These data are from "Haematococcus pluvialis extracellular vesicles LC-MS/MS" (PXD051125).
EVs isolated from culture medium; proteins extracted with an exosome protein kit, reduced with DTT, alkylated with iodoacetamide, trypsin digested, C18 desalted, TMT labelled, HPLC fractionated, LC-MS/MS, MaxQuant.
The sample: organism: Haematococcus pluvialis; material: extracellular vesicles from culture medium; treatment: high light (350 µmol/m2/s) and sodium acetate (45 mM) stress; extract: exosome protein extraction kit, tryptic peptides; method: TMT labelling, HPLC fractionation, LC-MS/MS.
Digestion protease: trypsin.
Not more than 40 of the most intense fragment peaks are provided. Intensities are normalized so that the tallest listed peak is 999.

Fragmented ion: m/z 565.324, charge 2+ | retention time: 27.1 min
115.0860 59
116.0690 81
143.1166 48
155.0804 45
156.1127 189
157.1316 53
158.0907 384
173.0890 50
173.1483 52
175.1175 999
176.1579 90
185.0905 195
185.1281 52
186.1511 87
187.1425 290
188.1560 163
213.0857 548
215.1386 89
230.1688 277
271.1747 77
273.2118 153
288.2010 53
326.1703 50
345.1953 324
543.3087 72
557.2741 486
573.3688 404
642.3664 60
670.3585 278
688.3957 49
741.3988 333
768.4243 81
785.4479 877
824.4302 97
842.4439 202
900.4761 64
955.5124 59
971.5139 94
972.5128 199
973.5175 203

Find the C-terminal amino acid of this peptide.
Arginine, i.e. R.

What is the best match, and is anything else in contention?
(+229.16)-DPDLATLR (99%)

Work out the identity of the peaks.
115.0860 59 ?
116.0690 81 ?
143.1166 48 ?
155.0804 45 ?
156.1127 189 ?
157.1316 53 int(LA-CO)
158.0907 384 y1-NH3
173.0890 50 ?
173.1483 52 ?
175.1175 999 y1
176.1579 90 ?
185.0905 195 int(PD-CO)
185.1281 52 int(LA)
186.1511 87 ?
187.1425 290 int(TL-CO)
188.1560 163 ?
213.0857 548 int(PD)
215.1386 89 int(TL)
230.1688 277 tag ion
271.1747 77 y2-NH3
273.2118 153 ?
288.2010 53 y2
326.1703 50 int(PDL)
345.1953 324 b1
543.3087 72 ?
557.2741 486 b3
573.3688 404 y5
642.3664 60 a4
670.3585 278 b4
688.3957 49 y6
741.3988 333 b5
768.4243 81 y7-NH3
785.4479 877 y7
824.4302 97 b6-H2O
842.4439 202 b6
900.4761 64 ?
955.5124 59 ?
971.5139 94 ?
972.5128 199 ?
973.5175 203 ?

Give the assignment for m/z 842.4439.
Peak at m/z 842.4439, assigned b6: the first 6 residues (DPDLAT), charge 1+.

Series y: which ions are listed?
y1, y2, y5, y6 and y7.